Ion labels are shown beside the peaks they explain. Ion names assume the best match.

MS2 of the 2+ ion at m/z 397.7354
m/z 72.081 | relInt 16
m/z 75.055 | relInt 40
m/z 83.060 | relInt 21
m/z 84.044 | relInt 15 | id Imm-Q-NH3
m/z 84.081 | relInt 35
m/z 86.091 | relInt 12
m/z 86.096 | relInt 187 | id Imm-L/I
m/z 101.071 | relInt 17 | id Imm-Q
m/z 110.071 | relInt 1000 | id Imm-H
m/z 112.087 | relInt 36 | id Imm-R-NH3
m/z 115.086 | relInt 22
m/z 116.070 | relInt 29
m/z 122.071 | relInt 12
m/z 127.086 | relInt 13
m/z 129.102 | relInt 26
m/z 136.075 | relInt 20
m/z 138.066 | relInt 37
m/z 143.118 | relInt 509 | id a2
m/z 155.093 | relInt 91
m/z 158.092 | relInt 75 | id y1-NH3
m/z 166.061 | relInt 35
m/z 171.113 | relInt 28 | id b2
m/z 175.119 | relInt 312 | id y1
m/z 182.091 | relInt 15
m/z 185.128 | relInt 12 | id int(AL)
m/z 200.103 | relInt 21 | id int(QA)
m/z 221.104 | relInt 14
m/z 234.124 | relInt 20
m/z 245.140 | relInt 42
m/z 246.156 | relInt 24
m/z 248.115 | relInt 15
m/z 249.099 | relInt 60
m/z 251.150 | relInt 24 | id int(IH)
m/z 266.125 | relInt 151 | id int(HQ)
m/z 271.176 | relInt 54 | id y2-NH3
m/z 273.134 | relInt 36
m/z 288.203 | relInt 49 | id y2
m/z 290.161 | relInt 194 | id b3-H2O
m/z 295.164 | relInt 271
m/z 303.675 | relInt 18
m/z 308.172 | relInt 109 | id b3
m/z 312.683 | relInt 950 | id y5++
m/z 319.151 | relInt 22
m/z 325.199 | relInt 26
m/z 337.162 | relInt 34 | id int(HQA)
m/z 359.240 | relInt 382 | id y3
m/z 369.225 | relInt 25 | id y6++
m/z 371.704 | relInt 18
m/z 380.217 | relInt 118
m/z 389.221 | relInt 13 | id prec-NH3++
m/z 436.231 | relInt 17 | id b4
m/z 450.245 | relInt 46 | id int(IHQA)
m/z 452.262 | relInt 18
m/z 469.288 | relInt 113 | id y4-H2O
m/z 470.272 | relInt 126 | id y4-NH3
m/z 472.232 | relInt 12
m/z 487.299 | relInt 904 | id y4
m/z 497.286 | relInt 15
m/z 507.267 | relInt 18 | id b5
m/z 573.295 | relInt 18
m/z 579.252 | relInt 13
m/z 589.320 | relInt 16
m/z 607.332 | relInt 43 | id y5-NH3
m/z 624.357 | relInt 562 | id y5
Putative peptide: GIHQALR
Estimated probability: 0.99
PTMs: none; Elemental formula: C34H59N13O9; Calculated mass: 793.4559 Da; Error: +0.5 ppm; Share of listed intensity explained: 83%; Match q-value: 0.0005; Protein match: Eukaryotic initiation factor-3 subunit 10, putative (TGME49_201680, S8GP08); Position in protein: 158-164; Taxon: Toxoplasma gondii; Measured neutral mass: 793.456 Da; Residues whose order the peaks leave open: none

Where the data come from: The sample was taken from Toxoplasma gondii ME49. Proteolytic enzyme: trypsin. The mass spectrometer was Orbitrap Eclipse.